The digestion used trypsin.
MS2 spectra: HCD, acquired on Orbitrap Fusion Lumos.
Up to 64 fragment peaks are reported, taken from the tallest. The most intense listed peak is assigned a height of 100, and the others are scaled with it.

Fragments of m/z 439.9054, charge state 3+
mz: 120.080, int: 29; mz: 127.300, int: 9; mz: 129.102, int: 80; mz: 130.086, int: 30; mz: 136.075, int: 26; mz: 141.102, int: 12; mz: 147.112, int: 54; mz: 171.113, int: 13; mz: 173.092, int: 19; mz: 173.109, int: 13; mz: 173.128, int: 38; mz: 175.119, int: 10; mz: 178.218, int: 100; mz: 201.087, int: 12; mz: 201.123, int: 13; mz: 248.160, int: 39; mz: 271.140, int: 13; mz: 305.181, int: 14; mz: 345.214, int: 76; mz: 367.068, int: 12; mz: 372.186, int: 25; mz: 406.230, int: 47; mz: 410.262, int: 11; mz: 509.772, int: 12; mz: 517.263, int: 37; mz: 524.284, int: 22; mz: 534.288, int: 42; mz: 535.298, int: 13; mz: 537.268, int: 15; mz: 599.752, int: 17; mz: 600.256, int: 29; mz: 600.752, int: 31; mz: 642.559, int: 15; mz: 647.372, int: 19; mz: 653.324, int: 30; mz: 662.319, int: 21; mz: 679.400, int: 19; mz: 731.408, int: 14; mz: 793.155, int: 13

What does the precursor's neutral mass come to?
M = (m/z − 1.00728) × 3 = 1316.694 Da.

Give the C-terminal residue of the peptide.
That is lysine (K).

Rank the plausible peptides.
- EAVK[+114.0429]EIQTSAK: 99%

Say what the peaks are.
129.102 is y1-H2O, 130.086 is y1-NH3, 147.112 is y1, 173.092 is a2, 201.087 is b2, 201.123 is y2-NH3, 305.181 is y3, 406.230 is y4, 517.263 is y5-NH3, 524.284 is b4-H2O, 534.288 is y5, 647.372 is y6, 653.324 is b5-H2O

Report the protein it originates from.
Cytoskeleton-associated protein 4 (CKAP4, Q07065), residues 291 to 301.

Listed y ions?
y1, y3, y4, y5 and y6.